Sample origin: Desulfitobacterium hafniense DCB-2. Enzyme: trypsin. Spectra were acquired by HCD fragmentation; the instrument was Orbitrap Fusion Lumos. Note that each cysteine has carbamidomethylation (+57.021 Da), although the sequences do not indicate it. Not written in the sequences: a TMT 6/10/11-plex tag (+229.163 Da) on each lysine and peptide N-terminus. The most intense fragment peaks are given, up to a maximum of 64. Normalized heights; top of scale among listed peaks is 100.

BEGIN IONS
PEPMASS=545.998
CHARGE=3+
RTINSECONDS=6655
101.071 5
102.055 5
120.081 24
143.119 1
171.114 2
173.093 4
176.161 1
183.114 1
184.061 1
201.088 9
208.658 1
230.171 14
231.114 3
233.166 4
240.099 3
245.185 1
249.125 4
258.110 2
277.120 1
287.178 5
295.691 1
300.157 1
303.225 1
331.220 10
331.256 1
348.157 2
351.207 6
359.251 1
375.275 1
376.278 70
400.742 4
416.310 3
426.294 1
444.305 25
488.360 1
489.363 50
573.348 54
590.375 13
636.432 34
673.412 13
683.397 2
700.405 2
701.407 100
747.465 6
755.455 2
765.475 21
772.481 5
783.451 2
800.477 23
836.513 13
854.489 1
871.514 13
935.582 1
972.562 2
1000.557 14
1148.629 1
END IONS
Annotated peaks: 101.071 -> immonium Q, 102.055 -> immonium E, 120.081 -> immonium F, 143.119 -> internal-VA-CO, 171.114 -> internal-VA, 173.093 -> internal-AE-CO, 201.088 -> internal-AE, 230.171 -> cleaved tag, 240.099 -> internal-EQ-H2O, 245.185 -> y2²⁺, 249.125 -> internal-EF-CO, 258.110 -> internal-EQ, 277.120 -> internal-EF, 300.157 -> internal-VAE, 303.225 -> a1, 331.220 -> b1, 348.157 -> internal-AEF, 359.251 -> y1-NH3, 376.278 -> y1, 416.310 -> a2, 426.294 -> b2-H2O, 444.305 -> b2, 489.363 -> y2, 573.348 -> b3, 636.432 -> y3, 673.412 -> a4, 683.397 -> b4-H2O, 701.407 -> b4, 747.465 -> y4-H2O, 765.475 -> y4, 772.481 -> a5, 783.451 -> b5-NH3, 800.477 -> b5, 836.513 -> y5, 854.489 -> b6-NH3, 871.514 -> b6, 935.582 -> y6, 972.562 -> a7, 1000.557 -> b7
Assignment: TIEQVAEFLK
Estimated probability: 99%
Next best: none
Mods: only the fixed ones | Formula: C70[13C]8H128N14[15N]2O21 | Calculated monoisotopic mass: 1634.9649 Da | Explained intensity: 91% | Bonds covered: 9 of 9 | Protein match: Proline--tRNA ligase (proS, B8FR28) | Species: Desulfitobacterium hafniense | Residues the ladder does not order: none